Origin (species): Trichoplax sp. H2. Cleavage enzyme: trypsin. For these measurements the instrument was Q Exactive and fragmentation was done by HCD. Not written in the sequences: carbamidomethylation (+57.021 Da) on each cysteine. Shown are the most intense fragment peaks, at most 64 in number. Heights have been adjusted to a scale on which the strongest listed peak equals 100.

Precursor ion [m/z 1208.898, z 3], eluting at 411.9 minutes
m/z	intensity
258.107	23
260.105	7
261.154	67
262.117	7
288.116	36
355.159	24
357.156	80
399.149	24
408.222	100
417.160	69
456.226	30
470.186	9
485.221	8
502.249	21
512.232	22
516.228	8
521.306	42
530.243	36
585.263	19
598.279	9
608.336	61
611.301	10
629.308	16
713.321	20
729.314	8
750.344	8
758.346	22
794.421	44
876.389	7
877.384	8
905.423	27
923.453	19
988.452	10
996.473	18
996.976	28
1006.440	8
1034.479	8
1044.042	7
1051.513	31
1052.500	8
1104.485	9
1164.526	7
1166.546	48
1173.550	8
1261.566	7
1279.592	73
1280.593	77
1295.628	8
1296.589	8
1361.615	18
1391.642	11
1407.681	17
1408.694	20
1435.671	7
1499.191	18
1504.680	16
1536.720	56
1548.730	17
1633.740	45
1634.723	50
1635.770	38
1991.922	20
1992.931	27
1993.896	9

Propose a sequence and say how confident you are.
{"TADEIVEFMKDPQEPMQVEQLDQEWSLFNK": "confident"}

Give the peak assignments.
{"258.107": "int. QE", "260.105": "int. MQ", "261.154": "y2", "262.117": "int. FN", "288.116": "b3", "355.159": "int. PQE", "357.156": "int. PMQ", "399.149": "b4-H2O", "408.222": "y3", "417.160": "b4", "456.226": "int. PMQV", "470.186": "int. DPQE", "502.249": "a5", "512.232": "b5-H2O", "521.306": "y4", "530.243": "b5", "585.263": "int. PMQVE", "608.336": "y5", "611.301": "b6-H2O", "629.308": "b6", "713.321": "int. PMQVEQ", "758.346": "b7", "794.421": "y6", "905.423": "b8", "923.453": "y7", "996.473": "y16++", "996.976": "y16++ isotope", "1034.479": "y8-NH3", "1051.513": "y8", "1052.500": "y17-NH3++", "1164.526": "b20-H2O++", "1166.546": "y9", "1173.550": "b20++", "1261.566": "b11-H2O", "1279.592": "b11", "1280.593": "b11 isotope", "1407.681": "y11", "1408.694": "y11 isotope", "1504.680": "b13", "1536.720": "y12", "1633.740": "b14", "1635.770": "y13", "1991.922": "y16", "1992.931": "y16 isotope"}

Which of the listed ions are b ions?
b3, b4, b5, b6, b7, b8, b11, b13, b14 and b20.

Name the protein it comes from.
Thioredoxin domain-containing protein (TRIADDRAFT_53799, B3RQ72, Trichoplax adhaerens), residues 301 to 330.